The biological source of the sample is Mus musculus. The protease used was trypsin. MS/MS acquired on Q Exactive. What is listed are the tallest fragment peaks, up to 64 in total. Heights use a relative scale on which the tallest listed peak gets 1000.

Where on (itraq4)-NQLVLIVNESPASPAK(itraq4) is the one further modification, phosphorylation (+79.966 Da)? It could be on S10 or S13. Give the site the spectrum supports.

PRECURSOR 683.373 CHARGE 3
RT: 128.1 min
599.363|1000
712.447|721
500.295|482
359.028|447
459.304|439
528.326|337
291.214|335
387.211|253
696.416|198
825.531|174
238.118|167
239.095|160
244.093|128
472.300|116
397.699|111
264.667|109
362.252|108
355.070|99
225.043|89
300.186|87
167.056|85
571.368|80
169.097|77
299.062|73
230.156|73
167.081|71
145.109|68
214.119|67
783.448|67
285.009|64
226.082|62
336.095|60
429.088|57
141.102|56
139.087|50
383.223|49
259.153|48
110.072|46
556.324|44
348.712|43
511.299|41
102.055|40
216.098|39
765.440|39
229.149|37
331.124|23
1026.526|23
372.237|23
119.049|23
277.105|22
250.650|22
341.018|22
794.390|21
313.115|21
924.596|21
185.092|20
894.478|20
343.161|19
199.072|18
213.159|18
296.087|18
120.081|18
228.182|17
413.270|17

Evidence: y6(2+) at 397.699 and y6 at 794.390. Fits S13. Does not fit S10. S13 is the modified position, so the peptide reads (itraq4)-NQLVLIVNESPAS(ph)PAK(itraq4).

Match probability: 99%
Annotation: Imm-E (102.055); PA-CO internal (141.102); tag ion (145.109); SP-H2O internal (167.081); PA internal (169.097); SP internal (185.092); LV internal (213.159); VN internal (214.119); NE-CO internal (216.098); NE-H2O internal (226.082); y3(2+) (230.156); NE internal (244.093); b1 (259.153); y4-H3PO4(2+) (264.667); y1 (291.214); y5-H3PO4(2+) (300.186); NES-H2O internal (313.115); NES internal (331.124); PAS(ph) internal (336.095); VNE internal (343.161); y6-H3PO4(2+) (348.712); y2 (362.252); b2 (387.211); y6(2+) (397.699); y3 (459.304); a3 (472.300); b3 (500.295); y4-H3PO4 (528.326); a4 (571.368); b4 (599.363); y6-H3PO4 (696.416); b5 (712.447); y7-H3PO4 (783.448); y6 (794.390); b6 (825.531); b7 (924.596); y9-H3PO4 (1026.526)